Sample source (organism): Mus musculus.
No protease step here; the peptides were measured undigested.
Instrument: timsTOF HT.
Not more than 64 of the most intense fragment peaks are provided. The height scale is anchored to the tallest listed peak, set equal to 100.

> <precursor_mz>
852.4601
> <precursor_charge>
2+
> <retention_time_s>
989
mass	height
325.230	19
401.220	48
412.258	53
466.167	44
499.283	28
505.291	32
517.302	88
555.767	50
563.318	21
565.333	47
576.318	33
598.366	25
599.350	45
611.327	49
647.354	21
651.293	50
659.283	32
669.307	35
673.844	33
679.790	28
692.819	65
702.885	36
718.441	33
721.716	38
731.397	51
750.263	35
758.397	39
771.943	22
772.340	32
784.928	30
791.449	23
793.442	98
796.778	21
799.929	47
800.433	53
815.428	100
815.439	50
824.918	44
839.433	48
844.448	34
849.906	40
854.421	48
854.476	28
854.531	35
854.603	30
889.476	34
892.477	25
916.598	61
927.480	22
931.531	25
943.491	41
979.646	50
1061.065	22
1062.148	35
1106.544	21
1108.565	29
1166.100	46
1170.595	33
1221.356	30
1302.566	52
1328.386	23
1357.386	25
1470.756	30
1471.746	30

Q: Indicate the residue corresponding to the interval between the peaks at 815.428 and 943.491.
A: The step is 128.063; glutamine (Q) has residue mass 128.059 and matches it.

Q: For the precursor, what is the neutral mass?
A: 1702.906 Da, i.e. (m/z − 1.00728) × 2.

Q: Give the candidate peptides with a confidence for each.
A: GLEKAVYQGPGSSPVKS
Conf.: 0.99
Not ruled out: n/a

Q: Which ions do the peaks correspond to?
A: 412.258 y4-H2O, 499.283 b5, 517.302 y5, 598.366 b6, 702.885 y14(2+), 758.397 y8, 799.929 b16(2+), 800.433 b16(2+)+i, 815.428 y9, 889.476 b8, 943.491 y10, 1106.544 y11, 1170.595 b12-NH3, 1470.756 b15, 1471.746 b15+i

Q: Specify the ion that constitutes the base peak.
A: At m/z 815.428 the ion is y9, which denotes the last 9 residues (GPGSSPVKS), charge 1+.